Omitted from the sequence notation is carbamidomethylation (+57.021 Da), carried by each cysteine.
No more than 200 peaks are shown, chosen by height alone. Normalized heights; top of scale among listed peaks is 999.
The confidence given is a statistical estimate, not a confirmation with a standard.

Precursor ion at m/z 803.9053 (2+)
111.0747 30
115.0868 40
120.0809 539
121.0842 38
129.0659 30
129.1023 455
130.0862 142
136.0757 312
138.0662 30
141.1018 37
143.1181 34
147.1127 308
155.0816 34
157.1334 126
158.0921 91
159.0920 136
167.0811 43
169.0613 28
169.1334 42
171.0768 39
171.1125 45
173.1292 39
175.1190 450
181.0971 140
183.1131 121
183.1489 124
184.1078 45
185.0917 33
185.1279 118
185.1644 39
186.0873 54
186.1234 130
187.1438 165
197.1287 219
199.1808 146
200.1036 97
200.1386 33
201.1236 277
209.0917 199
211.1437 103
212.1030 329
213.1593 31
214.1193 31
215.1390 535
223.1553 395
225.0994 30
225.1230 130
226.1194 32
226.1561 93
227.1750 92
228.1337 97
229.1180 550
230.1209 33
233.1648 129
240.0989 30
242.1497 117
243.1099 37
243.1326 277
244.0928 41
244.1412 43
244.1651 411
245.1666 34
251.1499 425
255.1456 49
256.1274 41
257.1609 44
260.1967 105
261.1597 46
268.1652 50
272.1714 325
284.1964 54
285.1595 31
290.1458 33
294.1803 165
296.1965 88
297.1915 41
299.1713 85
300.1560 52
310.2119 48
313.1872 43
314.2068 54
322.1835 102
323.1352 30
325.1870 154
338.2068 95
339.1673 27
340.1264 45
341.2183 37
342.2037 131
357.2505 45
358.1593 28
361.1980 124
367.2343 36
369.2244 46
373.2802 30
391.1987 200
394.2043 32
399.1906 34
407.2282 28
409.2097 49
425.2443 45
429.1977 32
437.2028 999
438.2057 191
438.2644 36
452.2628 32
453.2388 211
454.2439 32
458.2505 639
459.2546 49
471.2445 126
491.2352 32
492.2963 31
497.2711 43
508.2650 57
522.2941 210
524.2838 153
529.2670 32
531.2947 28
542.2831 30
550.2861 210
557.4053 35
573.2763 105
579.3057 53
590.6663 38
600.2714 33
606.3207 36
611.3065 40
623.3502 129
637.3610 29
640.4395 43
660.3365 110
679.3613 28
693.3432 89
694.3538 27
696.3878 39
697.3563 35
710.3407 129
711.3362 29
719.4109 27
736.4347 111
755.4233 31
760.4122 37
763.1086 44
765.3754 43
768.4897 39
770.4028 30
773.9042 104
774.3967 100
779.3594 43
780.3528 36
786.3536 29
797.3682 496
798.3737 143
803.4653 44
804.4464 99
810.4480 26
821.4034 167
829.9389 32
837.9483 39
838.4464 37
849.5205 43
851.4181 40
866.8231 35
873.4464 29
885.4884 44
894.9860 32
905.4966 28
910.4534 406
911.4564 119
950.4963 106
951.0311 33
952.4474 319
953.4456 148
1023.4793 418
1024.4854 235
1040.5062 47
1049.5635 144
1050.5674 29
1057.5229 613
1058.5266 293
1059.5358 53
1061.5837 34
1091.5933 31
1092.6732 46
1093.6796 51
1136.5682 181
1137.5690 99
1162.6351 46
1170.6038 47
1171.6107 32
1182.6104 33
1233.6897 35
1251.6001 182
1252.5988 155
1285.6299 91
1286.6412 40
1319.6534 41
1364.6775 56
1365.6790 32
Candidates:
1. ELLDLAMQNAWFR (confidence 0.90)
Modified residues: none; Formula: C73H111N19O20S; Calculated monoisotopic mass: 1605.7973 Da; Bond coverage: 11 of 12; Measured neutral mass: 1605.796 Da; Order not shown by the fragments: E1-L2
Identified fragments:
120.0809  F immonium
215.1390  a2
175.1190  y1
1023.4793  y8
952.4474  y7
243.1326  b2
1024.4854  y8 iso1
453.2388  b4-H2O
1251.6001  y10
1136.5682  y9
821.4034  y6
1252.5988  y10 iso1
953.4456  y7 iso1
159.0920  W immonium
342.2037  int LLD
225.1230  b2-H2O
471.2445  b4
322.1835  y2
1137.5690  y9 iso1
338.2068  b3-H2O
158.0921  y1-NH3
1285.6299  b11
693.3432  y5
508.2650  y3
1364.6775  y11
579.3057  y4
300.1560  int DLA
1286.6412  b11 iso1
121.0842  F immonium iso1
454.2439  b4-H2O iso1
491.2352  y3-NH3
1365.6790  y11 iso1
637.3610  b6-H2O

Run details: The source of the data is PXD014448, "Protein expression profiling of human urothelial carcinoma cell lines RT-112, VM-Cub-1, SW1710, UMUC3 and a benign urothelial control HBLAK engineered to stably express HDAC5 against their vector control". Sample: Homo sapiens. Recorded for this sample: strain: RT-112; material: cultured cells; genotype: empty vector control; health: urothelial carcinoma; medium: DMEM GlutaMAX with 10% fetal calf serum. The peptides come from proteins digested with trypsin. For these measurements the instrument was Q Exactive and fragmentation was done by HCD.